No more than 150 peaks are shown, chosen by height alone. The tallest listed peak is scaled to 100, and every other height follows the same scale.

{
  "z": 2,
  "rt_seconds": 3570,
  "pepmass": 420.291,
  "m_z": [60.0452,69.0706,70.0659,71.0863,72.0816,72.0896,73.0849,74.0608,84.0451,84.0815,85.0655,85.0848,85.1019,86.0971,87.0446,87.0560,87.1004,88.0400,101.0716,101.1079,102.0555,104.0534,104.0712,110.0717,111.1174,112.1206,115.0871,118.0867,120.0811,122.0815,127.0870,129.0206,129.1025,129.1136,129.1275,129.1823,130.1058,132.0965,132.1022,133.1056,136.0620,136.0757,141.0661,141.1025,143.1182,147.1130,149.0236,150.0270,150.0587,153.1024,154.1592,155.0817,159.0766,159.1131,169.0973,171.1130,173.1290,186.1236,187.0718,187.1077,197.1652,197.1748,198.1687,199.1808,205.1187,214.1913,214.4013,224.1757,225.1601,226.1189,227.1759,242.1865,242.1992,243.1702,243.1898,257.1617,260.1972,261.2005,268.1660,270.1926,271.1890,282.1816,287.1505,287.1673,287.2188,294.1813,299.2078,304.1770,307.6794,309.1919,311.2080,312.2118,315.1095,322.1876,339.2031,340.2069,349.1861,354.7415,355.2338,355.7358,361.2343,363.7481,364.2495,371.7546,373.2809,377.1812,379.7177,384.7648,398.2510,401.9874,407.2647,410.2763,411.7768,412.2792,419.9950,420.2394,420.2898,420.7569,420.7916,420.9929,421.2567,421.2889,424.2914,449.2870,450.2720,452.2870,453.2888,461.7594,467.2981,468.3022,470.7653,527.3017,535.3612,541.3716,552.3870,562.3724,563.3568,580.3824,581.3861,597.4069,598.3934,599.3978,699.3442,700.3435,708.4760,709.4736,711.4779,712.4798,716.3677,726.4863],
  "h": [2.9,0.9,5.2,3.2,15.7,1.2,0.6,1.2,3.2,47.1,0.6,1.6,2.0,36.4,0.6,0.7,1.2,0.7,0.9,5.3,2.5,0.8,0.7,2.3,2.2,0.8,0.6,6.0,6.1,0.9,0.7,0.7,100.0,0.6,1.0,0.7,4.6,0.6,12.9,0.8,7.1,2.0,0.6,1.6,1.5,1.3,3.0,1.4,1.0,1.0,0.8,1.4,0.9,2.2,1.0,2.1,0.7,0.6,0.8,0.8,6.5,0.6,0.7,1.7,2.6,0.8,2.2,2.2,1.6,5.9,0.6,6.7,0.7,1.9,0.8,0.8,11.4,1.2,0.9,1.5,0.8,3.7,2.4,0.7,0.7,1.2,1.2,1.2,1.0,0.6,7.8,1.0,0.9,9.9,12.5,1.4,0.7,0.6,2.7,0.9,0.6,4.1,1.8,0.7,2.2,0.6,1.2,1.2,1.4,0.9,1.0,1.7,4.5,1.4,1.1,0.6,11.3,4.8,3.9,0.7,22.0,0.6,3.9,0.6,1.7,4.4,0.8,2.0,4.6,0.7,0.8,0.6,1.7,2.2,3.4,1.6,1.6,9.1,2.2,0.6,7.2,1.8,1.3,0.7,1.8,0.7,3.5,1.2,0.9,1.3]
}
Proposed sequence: KLGPALKL
Estimated confidence: 0.55
Alternatives: KLGPALKI, 0.35; KLGPAIKL, 0.05
Interpreted peaks (first sequence): 70.0659 (imm(P)) | 84.0815 (imm(K-NH3)) | 85.0848 (imm(K-NH3) isotope) | 86.0971 (imm(L/I)) | 87.1004 (imm(L/I) isotope) | 101.1079 (a1) | 132.1022 (y1) | 133.1056 (y1 isotope) | 214.1913 (a2) | 224.1757 (b2-H2O) | 225.1601 (b2-NH3) | 226.1189 (int. GPA) | 242.1865 (b2) | 243.1702 (y2-NH3) | 243.1898 (b2 isotope) | 260.1972 (y2) | 261.2005 (y2 isotope) | 268.1660 (int. LGP) | 271.1890 (y5++) | 282.1816 (b3-NH3) | 299.2078 (b3) | 339.2031 (int. LGPA) | 340.2069 (int. LGPA isotope) | 354.7415 (b7++) | 373.2809 (y3) | 410.2763 (int. PALK) | 411.7768 (p-NH3++) | 412.2792 (p-NH3++ isotope) | 420.2898 (p++) | 420.7916 (p++ isotope) | 421.2889 (p++ 2nd isotope) | 449.2870 (b5-H2O) | 450.2720 (b5-NH3) | 467.2981 (b5) | 468.3022 (b5 isotope) | 541.3716 (y5) | 552.3870 (a6) | 562.3724 (b6-H2O) | 563.3568 (b6-NH3) | 580.3824 (b6) | 581.3861 (b6 isotope) | 598.3934 (y6) | 599.3978 (y6 isotope) | 708.4760 (b7) | 709.4736 (b7 isotope) | 711.4779 (y7) | 712.4798 (y7 isotope)

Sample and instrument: Material from Homo sapiens was analysed. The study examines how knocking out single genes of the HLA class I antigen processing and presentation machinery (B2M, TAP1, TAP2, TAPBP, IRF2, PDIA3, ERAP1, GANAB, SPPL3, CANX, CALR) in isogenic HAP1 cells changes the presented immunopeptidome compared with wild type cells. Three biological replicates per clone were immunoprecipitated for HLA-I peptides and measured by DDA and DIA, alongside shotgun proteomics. Sample conditions: strain: HAP1; material: cultured cells; extract: HLA class I immunopeptides (W6/32 immunoprecipitation). The spectra come from peptides that were not subjected to protease digestion. Peptides were fragmented with HCD and the spectra were recorded on Q Exactive HF.